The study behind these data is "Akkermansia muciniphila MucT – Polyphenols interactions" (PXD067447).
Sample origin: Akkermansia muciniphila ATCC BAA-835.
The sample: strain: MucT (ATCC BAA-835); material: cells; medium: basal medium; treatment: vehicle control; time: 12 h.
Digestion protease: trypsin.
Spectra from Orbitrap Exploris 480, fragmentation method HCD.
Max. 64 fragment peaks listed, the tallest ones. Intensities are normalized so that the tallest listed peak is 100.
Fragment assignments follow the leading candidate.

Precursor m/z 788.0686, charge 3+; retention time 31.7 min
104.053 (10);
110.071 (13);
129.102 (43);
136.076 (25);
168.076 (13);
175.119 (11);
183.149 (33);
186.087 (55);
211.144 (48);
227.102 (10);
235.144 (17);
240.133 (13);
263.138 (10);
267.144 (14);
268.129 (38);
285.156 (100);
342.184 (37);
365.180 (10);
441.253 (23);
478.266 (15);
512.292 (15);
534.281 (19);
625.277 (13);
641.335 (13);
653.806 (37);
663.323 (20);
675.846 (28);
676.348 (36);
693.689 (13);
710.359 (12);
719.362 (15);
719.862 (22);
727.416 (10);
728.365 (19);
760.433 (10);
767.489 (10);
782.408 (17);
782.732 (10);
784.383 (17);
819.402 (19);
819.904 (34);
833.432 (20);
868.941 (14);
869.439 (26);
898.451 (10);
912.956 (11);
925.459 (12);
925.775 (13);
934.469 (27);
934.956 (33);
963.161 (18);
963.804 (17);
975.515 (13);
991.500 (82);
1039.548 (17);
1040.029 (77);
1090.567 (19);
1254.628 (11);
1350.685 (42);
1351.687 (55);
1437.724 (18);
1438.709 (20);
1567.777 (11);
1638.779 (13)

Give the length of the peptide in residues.
Residue count: 23.

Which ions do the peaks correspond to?
175.119 is y1 +R; 534.281 is y5; 663.323 is y6 +E; 833.432 is y8 +GI; 991.500 is y10 +GT; 1090.567 is y11 +V; 1350.685 is y13 +PY; 675.846 is y13(2+); 1437.724 is y14 +S; 719.362 is y14(2+); 819.402 is y16(2+) +AE; 868.941 is y17(2+) +V; 186.087 is b2 +QG; 285.156 is b3 +V; 710.359 is y14-H2O(2+); 925.459 is y18-H2O(2+); 168.076 is b2-H2O; 267.144 is b3-H2O; 268.129 is b3-NH3; 365.180 is b4-NH3; 478.266 is b5-NH3; 1254.628 is b12-H2O; 183.149 is internal-PL-CO; 211.144 is internal-PL; 235.144 is internal-YV-CO; 263.138 is internal-YV; 342.184 is internal-PLM; 441.253 is internal-VPLM; 512.292 is internal-PLMVA; 641.335 is internal-PLMVAE; 104.053 is imm M; 136.076 is imm Y; 676.348 is y13(2+) isotope; 719.862 is y14(2+) isotope; 819.904 is y16(2+) isotope; 869.439 is y17(2+) isotope; 1351.687 is y13 isotope

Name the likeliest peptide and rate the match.
- QGVPLMVAESPYVGTGIEGKCAR [high, 99%]

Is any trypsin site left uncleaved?
The peptide has 1, after K20.

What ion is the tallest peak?
m/z 285.156 is due to b3, that is, the first 3 residues (QGV), charge 1+.

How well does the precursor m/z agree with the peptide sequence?
The theoretical value, m/z 788.0680, yields a relative error of +0.8 ppm.

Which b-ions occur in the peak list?
b2 and b3.